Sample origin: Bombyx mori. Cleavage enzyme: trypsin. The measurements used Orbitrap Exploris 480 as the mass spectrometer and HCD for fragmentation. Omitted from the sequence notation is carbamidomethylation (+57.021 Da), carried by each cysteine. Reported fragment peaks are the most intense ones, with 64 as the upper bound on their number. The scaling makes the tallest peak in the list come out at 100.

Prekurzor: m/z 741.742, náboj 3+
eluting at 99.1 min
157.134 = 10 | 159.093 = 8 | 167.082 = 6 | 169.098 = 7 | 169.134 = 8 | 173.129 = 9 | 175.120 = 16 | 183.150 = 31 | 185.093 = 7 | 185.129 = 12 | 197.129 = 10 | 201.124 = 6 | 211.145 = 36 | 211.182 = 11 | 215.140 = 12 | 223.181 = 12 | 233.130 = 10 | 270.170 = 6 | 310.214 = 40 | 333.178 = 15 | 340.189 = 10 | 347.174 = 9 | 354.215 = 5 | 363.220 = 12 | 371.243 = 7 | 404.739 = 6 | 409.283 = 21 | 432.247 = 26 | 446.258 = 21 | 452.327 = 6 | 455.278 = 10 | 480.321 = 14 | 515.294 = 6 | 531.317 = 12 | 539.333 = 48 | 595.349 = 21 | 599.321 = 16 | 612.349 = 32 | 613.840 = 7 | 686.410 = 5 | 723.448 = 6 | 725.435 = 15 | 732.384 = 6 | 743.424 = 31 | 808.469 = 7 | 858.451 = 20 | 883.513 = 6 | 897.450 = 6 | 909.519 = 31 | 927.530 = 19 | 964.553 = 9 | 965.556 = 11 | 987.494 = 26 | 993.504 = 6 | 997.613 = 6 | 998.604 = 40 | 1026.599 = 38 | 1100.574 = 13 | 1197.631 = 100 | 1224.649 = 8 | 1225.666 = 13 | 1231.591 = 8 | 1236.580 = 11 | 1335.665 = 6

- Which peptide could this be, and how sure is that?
  TRPGSIITTVPLEN(+0.98)GFPAPVR
Confidence in the match: firm, 99%

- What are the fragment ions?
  {"y1+": 175.12, "y3+": 371.24, "y5+": 539.33, "y5++": 270.17, "y7+": 743.42, "y8+": 858.45, "y9+": 987.49, "y10+": 1100.57, "y11+": 1197.63, "y11++": 599.32, "b6+": 612.35, "b7+": 725.44, "b7++": 363.22, "b9+": 927.53, "b10+": 1026.60, "y3-NH3+": 354.22, "b8-H2O+": 808.47, "b8-H2O++": 404.74, "b9-H2O+": 909.52, "a10+": 998.60, "PA internal": 169.10, "VP-CO internal": 169.13, "SI-CO internal": 173.13, "PL-CO internal": 183.15, "VP internal": 197.13, "SI internal": 201.12, "PL internal": 211.15, "IT internal": 215.14, "VPL internal": 310.21, "PLE internal": 340.19}

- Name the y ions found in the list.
  y1, y3, y5, y7, y8, y9, y10 and y11.

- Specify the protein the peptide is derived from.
  Venom dipeptidyl peptidase 4 (100270778, A0A8R2R648), residues 1329 to 1349.

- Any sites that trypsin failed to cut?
  None were missed.

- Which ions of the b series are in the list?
  b6, b7, b9 and b10.